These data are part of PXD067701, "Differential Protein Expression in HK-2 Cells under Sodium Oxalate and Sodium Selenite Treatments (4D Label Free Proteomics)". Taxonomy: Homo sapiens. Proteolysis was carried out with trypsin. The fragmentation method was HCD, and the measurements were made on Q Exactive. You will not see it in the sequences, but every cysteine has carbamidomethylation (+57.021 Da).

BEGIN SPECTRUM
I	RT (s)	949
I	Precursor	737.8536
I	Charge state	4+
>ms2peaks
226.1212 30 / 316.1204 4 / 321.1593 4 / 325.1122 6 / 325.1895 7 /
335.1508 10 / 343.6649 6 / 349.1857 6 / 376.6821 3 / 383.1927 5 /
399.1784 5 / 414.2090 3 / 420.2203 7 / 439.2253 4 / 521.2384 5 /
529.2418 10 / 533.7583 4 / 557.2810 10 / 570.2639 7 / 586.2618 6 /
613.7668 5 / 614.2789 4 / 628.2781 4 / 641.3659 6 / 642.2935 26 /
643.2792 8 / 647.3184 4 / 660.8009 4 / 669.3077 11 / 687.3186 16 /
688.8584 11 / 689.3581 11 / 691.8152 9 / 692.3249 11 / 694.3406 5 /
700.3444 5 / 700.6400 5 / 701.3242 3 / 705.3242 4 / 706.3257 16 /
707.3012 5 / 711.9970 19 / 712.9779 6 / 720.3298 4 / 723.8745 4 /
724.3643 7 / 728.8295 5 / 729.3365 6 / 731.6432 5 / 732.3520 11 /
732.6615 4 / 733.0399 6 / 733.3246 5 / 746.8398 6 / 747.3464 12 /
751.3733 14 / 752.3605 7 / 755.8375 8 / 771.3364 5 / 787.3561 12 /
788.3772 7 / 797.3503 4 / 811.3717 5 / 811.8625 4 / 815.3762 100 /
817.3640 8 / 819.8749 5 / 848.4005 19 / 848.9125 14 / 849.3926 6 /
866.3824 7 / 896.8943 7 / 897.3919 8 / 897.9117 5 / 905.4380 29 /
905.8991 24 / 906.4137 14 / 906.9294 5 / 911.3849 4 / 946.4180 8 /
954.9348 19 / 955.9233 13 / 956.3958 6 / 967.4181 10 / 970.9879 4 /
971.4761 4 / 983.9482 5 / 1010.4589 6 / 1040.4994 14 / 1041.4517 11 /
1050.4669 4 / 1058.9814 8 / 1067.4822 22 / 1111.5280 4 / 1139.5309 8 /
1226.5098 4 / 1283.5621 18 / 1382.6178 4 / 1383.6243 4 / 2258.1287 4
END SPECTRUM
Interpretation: RQEDGTQPQVNGQQVGCVTDGHHASSR
Assignment confidence: very strong, 99%
Mods: only the fixed ones
Molecular formula: C116H186N44O45S
Theoretical neutral mass: 2947.3339 Da
Mass error: +17.4 ppm
Bond coverage: 21 of 26
Source protein: Ubiquitin carboxyl-terminal hydrolase 36 (USP36, Q9P275)
Observed mass: 2947.385 Da
Order taken from the database: R1-E3, P8-Q9, S25-R27
Peaks accounted for: y3+ at 349.1857; y4+ at 420.2203; y5+ at 557.2810; y6+ at 694.3406; y7+ at 751.3733; y8+ at 866.3824; y9+ at 967.4181; y10++ at 533.7583; y11+ at 1226.5098; y11++ at 613.7668; y12+ at 1283.5621; y12++ at 642.2935; y13+ at 1382.6178; y13++ at 691.8152; y14++ at 755.8375; y15++ at 819.8749; y16++ at 848.4005; y18++ at 954.9348; y20++ at 1067.4822; y20+++ at 711.9970; y22+++ at 788.3772; b3+ at 414.2090; b4+ at 529.2418; b5+ at 586.2618; b6+ at 687.3186; b7+ at 815.3762; b10+ at 1139.5309; y14-H2O++ at 746.8398; y15-NH3++ at 811.3717; y17-NH3++ at 896.8943; y18-NH3++ at 946.4180; y19-NH3++ at 1010.4589; y20-NH3++ at 1058.9814; b6-H2O+ at 669.3077; b6-H2O++ at 335.1508; b7-H2O+ at 797.3503; b7-H2O++ at 399.1784; p-H2O++++ at 733.3246; int QP at 226.1212; int PQV at 325.1895; y17-NH3++ iso1 at 897.3919; y13+ iso1 at 1383.6243